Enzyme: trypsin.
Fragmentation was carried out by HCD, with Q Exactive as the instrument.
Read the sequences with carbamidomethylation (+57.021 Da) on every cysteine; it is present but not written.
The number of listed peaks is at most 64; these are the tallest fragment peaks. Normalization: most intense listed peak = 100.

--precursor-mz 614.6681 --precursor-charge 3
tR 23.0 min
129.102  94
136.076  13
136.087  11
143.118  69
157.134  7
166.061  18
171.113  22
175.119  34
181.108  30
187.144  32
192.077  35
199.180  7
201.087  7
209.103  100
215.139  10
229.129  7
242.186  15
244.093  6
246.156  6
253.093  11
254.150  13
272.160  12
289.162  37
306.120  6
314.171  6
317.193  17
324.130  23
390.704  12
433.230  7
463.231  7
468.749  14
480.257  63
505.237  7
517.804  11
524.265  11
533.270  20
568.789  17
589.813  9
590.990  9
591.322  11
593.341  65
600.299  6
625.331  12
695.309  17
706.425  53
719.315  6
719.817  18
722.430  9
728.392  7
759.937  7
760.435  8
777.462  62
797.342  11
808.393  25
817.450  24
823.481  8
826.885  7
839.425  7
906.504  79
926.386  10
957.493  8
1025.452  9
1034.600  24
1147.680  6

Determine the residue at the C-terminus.
R = arginine.

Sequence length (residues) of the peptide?
It contains 16 residues.

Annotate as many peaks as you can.
175.12 (y1 +R) | 246.16 (y2 +A) | 317.19 (y3 +A) | 480.26 (y4 +Y) | 593.34 (y5 +I) | 706.43 (y6 +L) | 777.46 (y7 +A) | 906.50 (y8 +E) | 1034.60 (y9 +K) | 517.80 (y9 2+) | 1147.68 (y10 +L) | 759.94 (y13 2+ +KNE) | 817.45 (y14 2+ +D) | 590.99 (y15 3+ +H) | 209.10 (b2 +AH) | 324.13 (b3 +D) | 695.31 (b6 +KNE) | 808.39 (b7 +L) | 468.75 (b8 2+ +K) | 533.27 (b9 2+ +E) | 568.79 (b10 2+ +A) | 625.33 (b11 2+ +L) | 229.13 (y2-NH3) | 463.23 (y4-NH3) | 760.44 (y7-NH3) | 306.12 (b3-H2O) | 524.27 (b9-H2O 2+) | 181.11 (a2) | 201.09 (int EA) | 242.19 (int LK) | 244.09 (int NE) | 253.09 (int HD) | 314.17 (int EAL) | 136.08 (imm. Y) | 591.32 (y15 3+ isotope)

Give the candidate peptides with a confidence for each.
#1 AHDKNELKEALIYAAR - very high, 99%